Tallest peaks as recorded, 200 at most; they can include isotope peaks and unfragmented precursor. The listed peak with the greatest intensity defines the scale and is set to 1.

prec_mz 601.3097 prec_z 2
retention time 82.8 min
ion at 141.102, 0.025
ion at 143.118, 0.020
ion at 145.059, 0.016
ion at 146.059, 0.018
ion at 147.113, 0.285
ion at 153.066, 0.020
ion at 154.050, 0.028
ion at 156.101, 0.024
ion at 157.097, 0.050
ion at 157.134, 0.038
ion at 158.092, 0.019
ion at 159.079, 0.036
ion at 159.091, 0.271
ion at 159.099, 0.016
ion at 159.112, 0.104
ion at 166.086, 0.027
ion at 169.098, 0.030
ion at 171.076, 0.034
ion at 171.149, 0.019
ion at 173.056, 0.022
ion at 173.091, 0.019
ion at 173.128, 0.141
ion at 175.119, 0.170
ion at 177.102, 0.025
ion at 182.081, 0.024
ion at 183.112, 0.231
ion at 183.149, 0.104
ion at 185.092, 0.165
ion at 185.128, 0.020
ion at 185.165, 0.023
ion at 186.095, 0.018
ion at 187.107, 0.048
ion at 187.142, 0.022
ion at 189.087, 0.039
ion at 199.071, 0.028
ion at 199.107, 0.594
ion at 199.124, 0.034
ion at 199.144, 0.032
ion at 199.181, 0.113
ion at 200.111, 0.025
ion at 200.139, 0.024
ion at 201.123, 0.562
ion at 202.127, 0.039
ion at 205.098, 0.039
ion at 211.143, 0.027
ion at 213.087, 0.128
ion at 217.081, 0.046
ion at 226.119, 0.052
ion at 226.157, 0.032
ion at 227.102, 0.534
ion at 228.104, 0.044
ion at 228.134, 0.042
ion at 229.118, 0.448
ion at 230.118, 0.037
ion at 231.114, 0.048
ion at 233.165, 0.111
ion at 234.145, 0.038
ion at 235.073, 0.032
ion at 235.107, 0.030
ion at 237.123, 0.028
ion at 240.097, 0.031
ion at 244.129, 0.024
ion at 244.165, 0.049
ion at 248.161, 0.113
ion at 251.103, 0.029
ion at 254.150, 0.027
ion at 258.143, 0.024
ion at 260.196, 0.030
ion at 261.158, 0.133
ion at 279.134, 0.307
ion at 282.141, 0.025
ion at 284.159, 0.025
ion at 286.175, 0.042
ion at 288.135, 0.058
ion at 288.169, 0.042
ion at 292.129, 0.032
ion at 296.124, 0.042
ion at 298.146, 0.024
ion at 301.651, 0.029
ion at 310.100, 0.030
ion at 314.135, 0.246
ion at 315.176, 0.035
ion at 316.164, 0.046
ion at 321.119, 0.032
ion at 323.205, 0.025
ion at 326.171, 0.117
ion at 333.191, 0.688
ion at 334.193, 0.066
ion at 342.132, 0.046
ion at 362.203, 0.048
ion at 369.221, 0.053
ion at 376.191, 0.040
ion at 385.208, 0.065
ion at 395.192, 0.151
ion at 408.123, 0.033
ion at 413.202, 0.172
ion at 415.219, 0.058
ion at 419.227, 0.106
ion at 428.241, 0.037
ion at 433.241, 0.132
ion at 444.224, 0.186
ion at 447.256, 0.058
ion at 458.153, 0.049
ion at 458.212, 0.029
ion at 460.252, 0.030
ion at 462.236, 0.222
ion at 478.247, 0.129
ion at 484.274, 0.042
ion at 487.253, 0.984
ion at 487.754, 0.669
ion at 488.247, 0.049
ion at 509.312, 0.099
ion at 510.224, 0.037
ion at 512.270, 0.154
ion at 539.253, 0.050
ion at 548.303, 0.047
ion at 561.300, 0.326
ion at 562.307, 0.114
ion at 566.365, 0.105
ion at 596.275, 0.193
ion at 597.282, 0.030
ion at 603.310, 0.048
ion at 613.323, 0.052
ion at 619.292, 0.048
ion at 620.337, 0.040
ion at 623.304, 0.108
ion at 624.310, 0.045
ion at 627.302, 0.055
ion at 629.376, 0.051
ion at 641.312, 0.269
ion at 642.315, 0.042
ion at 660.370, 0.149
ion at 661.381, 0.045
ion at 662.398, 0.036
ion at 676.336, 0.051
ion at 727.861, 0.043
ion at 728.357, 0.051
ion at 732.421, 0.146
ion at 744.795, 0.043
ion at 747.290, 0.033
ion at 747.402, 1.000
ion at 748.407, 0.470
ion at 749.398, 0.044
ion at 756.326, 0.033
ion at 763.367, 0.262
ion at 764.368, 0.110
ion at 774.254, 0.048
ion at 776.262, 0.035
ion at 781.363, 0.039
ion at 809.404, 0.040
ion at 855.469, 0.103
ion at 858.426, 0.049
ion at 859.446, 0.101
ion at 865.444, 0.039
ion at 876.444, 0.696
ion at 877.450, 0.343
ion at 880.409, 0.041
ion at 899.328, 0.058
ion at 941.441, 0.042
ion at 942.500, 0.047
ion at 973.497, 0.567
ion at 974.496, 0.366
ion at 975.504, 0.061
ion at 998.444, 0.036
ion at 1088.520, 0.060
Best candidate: IDPESVVEWK
Confidence in the match: very high
Mods: none | Calculated mass: 1200.6027 Da | Explained intensity: 65% | Bond coverage: 9 of 9 | From protein: Similar to chromosome 13 open reading frame 7 (Predicted) (Obi1, A6HUB2) | Measured neutral mass: 1200.605 Da
Peak assignments: y1 +K = 147.113; y2 +W = 333.191; y3 +E = 462.236; y4 +V = 561.300; y5 +V = 660.370; y6 +S = 747.402; y7 +E = 876.444; y8 +P = 973.497; y8++ = 487.253; y9 +D = 1088.520; b2 +ID = 229.118; b3 +P = 326.171; b6 +ESV = 641.312; y2-NH3 = 316.164; y3-H2O = 444.224; y7-H2O = 858.426; y8-H2O++ = 478.247; b6-H2O = 623.304; a2 = 201.123; SV-CO internal = 159.112; SV-H2O internal = 169.098; VV-CO internal = 171.149; DP-CO internal = 185.092; SV internal = 187.107; ES-CO internal = 189.087; ES-H2O internal = 199.071; PE-CO internal = 199.107; VV internal = 199.144; DP internal = 213.087; ES internal = 217.081; PE internal = 227.102; SVV internal = 286.175; PES-H2O internal = 296.124; PES internal = 314.135; PESV internal = 413.202; ESVV internal = 415.219; PESVV internal = 512.270; Imm-W = 159.091; DP-CO internal 13C = 186.095; a2 13C = 202.127; PE internal 13C = 228.104; y2 13C = 334.193; y8++ 13C = 487.754; y4 13C = 562.307; b6-H2O 13C = 624.310; b6 13C = 642.315; y6 13C = 748.407; y7 13C = 877.450; y8 13C = 974.496; y8 13C2 = 975.504

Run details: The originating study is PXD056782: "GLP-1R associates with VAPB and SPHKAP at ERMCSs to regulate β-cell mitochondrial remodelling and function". The biological material was derived from Rattus norvegicus. The sample: material: beta cell line (insulinoma cells); extract: anti-FLAG co-immunoprecipitate, on-bead tryptic digest. The sample was digested using trypsin. MS2 spectra: HCD, acquired on Q Exactive.